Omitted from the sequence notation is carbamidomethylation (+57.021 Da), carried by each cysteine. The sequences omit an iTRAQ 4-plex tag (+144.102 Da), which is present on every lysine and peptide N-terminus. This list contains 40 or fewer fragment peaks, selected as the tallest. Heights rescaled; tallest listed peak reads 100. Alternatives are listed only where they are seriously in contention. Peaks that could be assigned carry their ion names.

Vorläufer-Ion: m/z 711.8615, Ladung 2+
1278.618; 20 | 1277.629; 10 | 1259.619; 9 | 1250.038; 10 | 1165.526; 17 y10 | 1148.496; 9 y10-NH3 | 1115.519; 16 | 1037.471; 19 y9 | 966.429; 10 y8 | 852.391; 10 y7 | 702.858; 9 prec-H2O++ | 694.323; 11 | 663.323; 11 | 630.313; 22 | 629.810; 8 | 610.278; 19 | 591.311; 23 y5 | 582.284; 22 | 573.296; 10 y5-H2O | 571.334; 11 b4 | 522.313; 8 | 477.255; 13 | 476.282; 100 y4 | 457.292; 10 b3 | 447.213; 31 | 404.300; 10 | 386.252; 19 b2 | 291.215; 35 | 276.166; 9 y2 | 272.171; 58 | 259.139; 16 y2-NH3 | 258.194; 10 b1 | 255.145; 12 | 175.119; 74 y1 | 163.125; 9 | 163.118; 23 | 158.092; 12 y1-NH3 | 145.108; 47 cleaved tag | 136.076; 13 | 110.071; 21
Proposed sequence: LQANCTN[Deamidated]SITR - very high, 99%
Formula: C54[13C]3H99N18[15N]O21S
Calculated monoisotopic mass: 1421.7055 Da
Precursor error: +2.1 ppm
Matched intensity: 51%
Bonds covered: 8 of 10
From protein: Transmembrane protein 120A (Tmem120a, Q8C1E7)
Protein's organism: Mus musculus
Observed mass: 1421.708 Da

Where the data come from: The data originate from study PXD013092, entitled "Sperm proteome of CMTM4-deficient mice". Sample origin: Mus musculus. Experimental condition: material: sperm; itraq mix: Cmtm4 knockout and wild type. Protease for the digest: trypsin. Data acquired on Q Exactive.